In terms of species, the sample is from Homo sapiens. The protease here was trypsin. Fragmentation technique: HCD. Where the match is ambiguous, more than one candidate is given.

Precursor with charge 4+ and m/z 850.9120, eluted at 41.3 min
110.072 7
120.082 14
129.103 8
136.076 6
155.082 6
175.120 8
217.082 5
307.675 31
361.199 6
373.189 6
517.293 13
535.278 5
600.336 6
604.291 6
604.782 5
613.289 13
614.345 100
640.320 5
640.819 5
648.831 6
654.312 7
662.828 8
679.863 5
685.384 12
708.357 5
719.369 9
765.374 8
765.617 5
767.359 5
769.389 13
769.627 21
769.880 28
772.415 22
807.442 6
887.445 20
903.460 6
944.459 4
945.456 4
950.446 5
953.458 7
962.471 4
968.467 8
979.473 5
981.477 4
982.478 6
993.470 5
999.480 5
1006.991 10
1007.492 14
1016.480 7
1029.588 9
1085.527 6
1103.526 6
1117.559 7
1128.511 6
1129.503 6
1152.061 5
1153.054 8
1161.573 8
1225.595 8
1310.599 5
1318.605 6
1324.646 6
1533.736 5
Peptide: TPDGLM(ox)DGLTTNGVLVMHPAGGFSEDSAPGVWR (prob. 90%)
PTMs: oxidation on M6
Chemical formula: C147H226N40O49S2
Calculated mass: 3399.5864 Da
Precursor mass error: +9.6 ppm
Explained intensity: 50%
Precursor neutral mass: 3399.619 Da
Residues whose order the peaks leave open: T1-V14, V16-G21, G22-F23, G30-V31
Assignments:
110.072 7 immonium H
120.082 14 immonium F
129.103 8 ?
136.076 6 ?
155.082 6 int(PG)
175.120 8 y1
217.082 5 int(SE)
307.675 31 y5²⁺
361.199 6 y2
373.189 6 ?
517.293 13 y4
535.278 5 ?
600.336 6 ?
604.291 6 ?
604.782 5 ?
613.289 13 ?
614.345 100 y5
640.320 5 ?
640.819 5 ?
648.831 6 ?
654.312 7 y12²⁺
662.828 8 ?
679.863 5 ?
685.384 12 y6
708.357 5 ?
719.369 9 ?
765.374 8 ?
765.617 5 ?
767.359 5 ?
769.389 13 ?
769.627 21 ?
769.880 28 ?
772.415 22 y7
807.442 6 ?
887.445 20 y8
903.460 6 ?
944.459 4 ?
945.456 4 ?
950.446 5 y18²⁺
953.458 7 b10-CH4SO
962.471 4 ?
968.467 8 ?
979.473 5 ?
981.477 4 ?
982.478 6 ?
993.470 5 ?
999.480 5 ?
1006.991 10 y19²⁺
1007.492 14 y19²⁺+i
1016.480 7 y9
1029.588 9 ?
1085.527 6 y10-H2O
1103.526 6 y10
1117.559 7 ?
1128.511 6 ?
1129.503 6 ?
1152.061 5 ?
1153.054 8 ?
1161.573 8 ?
1225.595 8 ?
1310.599 5 ?
1318.605 6 ?
1324.646 6 b14-CH4SO
1533.736 5 ?